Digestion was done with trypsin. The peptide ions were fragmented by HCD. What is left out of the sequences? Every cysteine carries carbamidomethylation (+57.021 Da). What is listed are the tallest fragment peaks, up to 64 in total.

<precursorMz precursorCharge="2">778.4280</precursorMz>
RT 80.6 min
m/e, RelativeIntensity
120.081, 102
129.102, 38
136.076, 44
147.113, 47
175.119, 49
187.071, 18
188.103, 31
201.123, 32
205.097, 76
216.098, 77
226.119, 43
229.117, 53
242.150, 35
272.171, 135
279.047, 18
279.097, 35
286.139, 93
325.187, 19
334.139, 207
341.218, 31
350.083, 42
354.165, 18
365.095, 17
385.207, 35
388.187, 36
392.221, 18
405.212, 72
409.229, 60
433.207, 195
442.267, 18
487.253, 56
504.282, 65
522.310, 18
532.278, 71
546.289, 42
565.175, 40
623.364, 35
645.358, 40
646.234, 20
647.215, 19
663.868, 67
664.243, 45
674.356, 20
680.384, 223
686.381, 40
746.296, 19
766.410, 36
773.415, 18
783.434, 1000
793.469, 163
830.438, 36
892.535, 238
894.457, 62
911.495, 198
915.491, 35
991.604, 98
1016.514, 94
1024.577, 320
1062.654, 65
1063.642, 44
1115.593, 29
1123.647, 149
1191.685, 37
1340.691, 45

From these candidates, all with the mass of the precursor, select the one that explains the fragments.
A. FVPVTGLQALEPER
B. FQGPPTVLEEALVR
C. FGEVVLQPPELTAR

FGEVVLQPPELTAR, candidate C. The counts of b and y ions that match are 1 for A, 1 for B and 13 for C.

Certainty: very high, 99%
Labelled peaks: y1 = 175.119; y6 = 686.381; y7 = 783.434; y7^2+ = 392.221; y8 = 911.495; y9 = 1024.577; y10 = 1123.647; b2 = 205.097; b3 = 334.139; b4 = 433.207; b5 = 532.278; b6 = 645.358; b7 = 773.415; y7-NH3 = 766.410; y9-NH3^2+ = 504.282; a4 = 405.212; internal GE = 187.071; internal EV-CO = 201.123; internal QP = 226.119; internal EV = 229.117; internal LQ = 242.150; internal GEV = 286.139; internal VLQ = 341.218; internal GEVV = 385.207; F immonium = 120.081